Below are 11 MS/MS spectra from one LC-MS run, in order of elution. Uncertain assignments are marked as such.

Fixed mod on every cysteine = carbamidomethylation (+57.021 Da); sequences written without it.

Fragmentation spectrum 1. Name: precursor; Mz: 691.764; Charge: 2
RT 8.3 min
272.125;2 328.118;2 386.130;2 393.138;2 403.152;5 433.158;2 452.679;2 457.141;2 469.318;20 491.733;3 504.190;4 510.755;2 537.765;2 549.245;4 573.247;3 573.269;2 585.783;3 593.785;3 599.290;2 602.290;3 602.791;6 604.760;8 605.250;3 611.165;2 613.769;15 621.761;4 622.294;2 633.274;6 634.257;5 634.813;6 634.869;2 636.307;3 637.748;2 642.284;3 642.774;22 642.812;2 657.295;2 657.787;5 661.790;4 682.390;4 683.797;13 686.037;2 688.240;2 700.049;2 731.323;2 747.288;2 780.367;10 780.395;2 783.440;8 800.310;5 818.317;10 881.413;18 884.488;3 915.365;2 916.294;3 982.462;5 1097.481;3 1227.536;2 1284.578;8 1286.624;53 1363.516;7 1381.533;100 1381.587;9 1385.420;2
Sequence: no confident match

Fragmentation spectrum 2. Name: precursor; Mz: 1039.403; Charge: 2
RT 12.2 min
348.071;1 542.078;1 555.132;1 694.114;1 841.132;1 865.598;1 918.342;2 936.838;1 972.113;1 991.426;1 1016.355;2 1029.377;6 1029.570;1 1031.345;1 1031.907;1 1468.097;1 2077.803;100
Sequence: no reliable match

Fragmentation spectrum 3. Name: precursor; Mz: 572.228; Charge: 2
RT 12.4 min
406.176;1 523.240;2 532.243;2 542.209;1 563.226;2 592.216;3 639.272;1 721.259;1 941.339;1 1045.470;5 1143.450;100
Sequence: unidentified

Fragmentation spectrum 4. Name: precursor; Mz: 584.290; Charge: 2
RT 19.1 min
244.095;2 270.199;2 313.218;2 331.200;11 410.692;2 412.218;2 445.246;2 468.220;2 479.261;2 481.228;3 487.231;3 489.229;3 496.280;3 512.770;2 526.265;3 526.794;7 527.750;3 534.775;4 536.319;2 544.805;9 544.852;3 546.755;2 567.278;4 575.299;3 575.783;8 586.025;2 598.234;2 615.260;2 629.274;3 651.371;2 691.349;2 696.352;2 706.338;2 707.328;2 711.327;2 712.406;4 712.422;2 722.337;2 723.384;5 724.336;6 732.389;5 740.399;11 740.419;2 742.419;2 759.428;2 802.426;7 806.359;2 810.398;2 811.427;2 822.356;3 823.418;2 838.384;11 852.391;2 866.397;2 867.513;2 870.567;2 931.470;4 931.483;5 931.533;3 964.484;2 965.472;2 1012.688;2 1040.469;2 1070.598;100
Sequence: no reliable match

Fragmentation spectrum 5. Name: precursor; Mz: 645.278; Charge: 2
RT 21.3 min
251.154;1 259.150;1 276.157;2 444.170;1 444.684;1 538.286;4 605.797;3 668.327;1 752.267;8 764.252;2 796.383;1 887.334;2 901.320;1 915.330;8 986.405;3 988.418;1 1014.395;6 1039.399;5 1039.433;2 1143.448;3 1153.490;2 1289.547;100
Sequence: no reliable match

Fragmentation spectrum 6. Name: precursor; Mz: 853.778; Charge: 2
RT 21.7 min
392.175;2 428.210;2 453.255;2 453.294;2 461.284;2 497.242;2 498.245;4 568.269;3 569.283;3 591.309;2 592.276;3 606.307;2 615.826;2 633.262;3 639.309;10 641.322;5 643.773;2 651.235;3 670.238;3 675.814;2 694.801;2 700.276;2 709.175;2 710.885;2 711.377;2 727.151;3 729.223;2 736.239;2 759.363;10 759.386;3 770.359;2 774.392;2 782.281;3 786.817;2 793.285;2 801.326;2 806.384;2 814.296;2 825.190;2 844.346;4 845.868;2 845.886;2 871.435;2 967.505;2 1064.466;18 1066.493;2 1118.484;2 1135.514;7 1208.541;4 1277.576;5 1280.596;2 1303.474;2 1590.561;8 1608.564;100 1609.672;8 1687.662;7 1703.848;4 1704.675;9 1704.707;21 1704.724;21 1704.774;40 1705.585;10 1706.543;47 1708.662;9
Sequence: no reliable match

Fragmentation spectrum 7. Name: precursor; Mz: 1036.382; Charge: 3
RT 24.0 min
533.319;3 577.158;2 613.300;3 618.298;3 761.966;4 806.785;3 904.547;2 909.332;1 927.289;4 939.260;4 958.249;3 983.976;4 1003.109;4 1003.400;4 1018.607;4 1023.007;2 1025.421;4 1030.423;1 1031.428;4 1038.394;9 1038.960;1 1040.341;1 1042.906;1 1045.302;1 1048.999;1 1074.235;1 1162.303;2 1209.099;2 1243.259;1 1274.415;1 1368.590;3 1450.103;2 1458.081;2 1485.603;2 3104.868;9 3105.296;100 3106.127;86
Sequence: no reliable match

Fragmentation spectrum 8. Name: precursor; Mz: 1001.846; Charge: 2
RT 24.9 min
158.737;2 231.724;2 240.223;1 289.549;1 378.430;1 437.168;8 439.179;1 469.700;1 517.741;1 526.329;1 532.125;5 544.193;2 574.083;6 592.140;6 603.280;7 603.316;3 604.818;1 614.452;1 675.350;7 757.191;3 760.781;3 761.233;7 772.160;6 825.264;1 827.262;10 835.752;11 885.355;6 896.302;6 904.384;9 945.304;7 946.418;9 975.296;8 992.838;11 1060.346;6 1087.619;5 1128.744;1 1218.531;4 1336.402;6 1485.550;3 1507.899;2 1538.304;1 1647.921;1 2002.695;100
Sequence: unidentified

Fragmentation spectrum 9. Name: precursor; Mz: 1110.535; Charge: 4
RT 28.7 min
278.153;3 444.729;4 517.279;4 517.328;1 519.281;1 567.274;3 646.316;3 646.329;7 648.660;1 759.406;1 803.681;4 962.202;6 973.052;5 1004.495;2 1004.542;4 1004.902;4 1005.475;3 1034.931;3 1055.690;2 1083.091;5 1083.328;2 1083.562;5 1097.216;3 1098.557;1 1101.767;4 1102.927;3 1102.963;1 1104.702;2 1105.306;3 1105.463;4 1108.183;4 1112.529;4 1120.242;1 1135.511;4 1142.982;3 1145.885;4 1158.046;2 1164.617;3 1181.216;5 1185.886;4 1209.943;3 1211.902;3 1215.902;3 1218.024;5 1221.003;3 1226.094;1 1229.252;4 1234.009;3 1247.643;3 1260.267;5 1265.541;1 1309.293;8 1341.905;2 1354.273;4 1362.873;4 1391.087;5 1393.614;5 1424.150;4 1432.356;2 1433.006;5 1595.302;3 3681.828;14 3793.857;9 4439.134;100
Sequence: no peptide assigned

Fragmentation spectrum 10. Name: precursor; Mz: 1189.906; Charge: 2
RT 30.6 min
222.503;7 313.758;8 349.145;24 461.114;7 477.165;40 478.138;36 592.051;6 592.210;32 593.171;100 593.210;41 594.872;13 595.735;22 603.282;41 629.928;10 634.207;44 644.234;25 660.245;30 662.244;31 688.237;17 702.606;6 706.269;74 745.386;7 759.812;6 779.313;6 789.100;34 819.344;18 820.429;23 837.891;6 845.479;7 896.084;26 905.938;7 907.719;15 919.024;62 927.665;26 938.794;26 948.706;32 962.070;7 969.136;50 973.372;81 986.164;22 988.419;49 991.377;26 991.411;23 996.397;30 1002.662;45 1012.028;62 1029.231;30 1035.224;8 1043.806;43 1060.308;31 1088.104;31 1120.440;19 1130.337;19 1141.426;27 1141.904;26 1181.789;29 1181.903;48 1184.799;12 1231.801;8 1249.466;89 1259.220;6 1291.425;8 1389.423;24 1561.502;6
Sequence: none found

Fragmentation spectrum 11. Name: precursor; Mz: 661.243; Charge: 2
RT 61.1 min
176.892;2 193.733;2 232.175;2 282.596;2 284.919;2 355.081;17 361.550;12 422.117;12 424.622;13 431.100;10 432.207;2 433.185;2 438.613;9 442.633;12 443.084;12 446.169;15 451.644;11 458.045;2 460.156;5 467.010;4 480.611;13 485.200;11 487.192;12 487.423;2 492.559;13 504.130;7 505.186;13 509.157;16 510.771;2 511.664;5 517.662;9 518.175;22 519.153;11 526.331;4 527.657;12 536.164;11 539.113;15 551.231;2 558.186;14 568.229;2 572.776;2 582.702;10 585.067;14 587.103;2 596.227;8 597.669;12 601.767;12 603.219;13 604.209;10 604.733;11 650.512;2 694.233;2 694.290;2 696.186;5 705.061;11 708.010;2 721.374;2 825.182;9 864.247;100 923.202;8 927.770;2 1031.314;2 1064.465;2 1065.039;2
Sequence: no reliable match

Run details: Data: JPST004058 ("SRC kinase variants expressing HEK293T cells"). Sample from Homo sapiens. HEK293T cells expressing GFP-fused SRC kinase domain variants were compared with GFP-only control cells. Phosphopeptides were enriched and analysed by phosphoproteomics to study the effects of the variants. Conditions of this sample: strain: HEK293T; material: cell lysate; extract: TiO2 phosphopeptide enrichment. Enzyme: trypsin.